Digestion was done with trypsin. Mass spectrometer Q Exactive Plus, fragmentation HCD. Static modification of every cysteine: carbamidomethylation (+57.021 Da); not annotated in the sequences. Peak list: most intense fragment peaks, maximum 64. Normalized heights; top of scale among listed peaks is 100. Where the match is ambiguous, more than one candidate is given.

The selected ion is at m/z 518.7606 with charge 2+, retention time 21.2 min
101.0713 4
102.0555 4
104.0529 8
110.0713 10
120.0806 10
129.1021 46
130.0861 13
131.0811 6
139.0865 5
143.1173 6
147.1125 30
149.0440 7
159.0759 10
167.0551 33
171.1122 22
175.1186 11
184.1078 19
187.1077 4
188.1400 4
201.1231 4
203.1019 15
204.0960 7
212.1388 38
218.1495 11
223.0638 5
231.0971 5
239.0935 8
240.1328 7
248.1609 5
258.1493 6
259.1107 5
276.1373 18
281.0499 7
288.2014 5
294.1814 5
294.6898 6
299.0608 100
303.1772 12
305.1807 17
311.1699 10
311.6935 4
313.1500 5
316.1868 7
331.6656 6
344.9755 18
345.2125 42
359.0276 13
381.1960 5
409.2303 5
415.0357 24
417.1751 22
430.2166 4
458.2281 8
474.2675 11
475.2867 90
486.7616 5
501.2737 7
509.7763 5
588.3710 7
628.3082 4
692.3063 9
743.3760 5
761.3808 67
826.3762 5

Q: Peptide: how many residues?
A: 9 residues.

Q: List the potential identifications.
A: M(+15.99)KPGFDPTK - near certain

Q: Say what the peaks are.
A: 761.3808 = y7, 129.1021 = y1-H2O, 345.2125 = y3, 212.1388 = b2-CH4SO, 147.1125 = y1, 417.1751 = PGFD internal, 276.1373 = b2, 130.0861 = y1-NH3, 120.0806 = immonium F, 692.3063 = b6, 104.0529 = immonium M, 259.1107 = b2-NH3, 248.1609 = y2, 381.1960 = y7++, 486.7616 = parent-CH4SO++, 743.3760 = y7-H2O, 628.3082 = b6-CH4SO